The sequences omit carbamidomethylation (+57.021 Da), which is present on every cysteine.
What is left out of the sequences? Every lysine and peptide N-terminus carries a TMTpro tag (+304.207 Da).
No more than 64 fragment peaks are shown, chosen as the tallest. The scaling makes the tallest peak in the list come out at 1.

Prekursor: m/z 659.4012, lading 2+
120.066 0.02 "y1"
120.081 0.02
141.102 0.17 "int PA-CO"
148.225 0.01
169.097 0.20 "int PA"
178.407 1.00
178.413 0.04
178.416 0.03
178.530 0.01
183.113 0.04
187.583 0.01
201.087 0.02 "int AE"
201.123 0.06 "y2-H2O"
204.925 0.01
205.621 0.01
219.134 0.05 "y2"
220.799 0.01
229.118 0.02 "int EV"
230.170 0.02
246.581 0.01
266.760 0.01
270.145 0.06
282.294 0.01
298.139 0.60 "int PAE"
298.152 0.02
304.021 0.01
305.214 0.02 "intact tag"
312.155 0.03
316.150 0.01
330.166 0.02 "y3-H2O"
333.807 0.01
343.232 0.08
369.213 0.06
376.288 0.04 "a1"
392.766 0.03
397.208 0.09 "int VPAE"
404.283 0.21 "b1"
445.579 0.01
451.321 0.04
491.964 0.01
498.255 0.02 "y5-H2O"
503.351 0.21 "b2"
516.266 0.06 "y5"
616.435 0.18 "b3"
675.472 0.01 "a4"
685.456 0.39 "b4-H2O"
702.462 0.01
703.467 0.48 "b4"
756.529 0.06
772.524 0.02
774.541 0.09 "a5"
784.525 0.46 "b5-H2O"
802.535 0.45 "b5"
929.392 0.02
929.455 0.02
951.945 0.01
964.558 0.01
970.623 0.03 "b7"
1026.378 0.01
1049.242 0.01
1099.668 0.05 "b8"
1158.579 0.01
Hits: {"VVLSVPAEVT": "confident"}
Modifications: only the fixed ones
Elemental formula: C54[13C]7H105N11[15N]2O18
Calculated monoisotopic mass: 1316.7876 Da
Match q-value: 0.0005
Protein: Enolase-phosphatase E1 (ENOPH1, Q9UHY7)
Observed mass: 1316.788 Da
Termini: one end was not made by the enzyme
Residues whose order the peaks leave open: P6-A7

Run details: Sampled organism(s): Homo sapiens. Peptides were generated by digestion with trypsin. Instrument: Orbitrap Fusion Lumos (fragmentation by HCD).